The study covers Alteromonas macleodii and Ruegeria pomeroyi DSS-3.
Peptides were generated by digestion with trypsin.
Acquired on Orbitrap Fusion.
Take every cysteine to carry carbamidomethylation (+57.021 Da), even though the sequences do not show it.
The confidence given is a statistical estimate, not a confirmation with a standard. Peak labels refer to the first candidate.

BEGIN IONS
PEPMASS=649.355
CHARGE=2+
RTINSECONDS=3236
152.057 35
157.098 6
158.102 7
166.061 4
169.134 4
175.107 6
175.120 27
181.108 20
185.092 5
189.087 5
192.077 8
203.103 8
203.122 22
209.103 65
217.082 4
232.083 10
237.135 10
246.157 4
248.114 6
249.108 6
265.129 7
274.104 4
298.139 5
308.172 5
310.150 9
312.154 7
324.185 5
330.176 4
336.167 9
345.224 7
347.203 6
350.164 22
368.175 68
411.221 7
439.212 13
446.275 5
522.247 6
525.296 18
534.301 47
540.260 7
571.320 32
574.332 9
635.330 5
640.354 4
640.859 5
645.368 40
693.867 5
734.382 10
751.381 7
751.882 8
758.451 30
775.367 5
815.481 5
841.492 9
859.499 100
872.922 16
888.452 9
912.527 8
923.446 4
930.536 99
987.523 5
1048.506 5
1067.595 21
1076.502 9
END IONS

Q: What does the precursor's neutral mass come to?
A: 1296.695 Da, obtained as 2 × (m/z − 1.00728).

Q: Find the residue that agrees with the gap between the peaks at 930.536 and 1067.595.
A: Observed 137.059, residue mass 137.059, matched to histidine (H).

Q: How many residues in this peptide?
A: Number of residues: 12.

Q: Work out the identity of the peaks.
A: 175.120 -> y1; 246.157 -> y2; 347.203 -> y3; 446.275 -> y4; 574.332 -> y5; 645.368 -> y6; 758.451 -> y7; 859.499 -> y8; 930.536 -> y9; 1067.595 -> y10; 534.301 -> y10^2; 368.175 -> b3; 439.212 -> b4; 540.260 -> b5; 330.176 -> y3-NH3; 841.492 -> y8-H2O; 912.527 -> y9-H2O; 525.296 -> y10-H2O^2; 350.164 -> b3-H2O; 522.247 -> b5-H2O; 635.330 -> b6-H2O; 203.122 -> a2; 640.354 -> precursor-H2O^2; 181.108 -> int(HA-CO); 209.103 -> int(HA); 237.135 -> int(VH); 308.172 -> int(VHA); 310.150 -> int(HAT); 640.859 -> precursor-H2O^2 13C

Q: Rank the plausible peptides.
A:
* MVHATIAQVTAR [0.99]
Likely interfering peptide: TTGADDRPVYHYPEAVR [z=3] - 203.103 -> b2; 345.224 -> y3; 571.320 -> y5; 734.382 -> y6; 1076.502 -> b10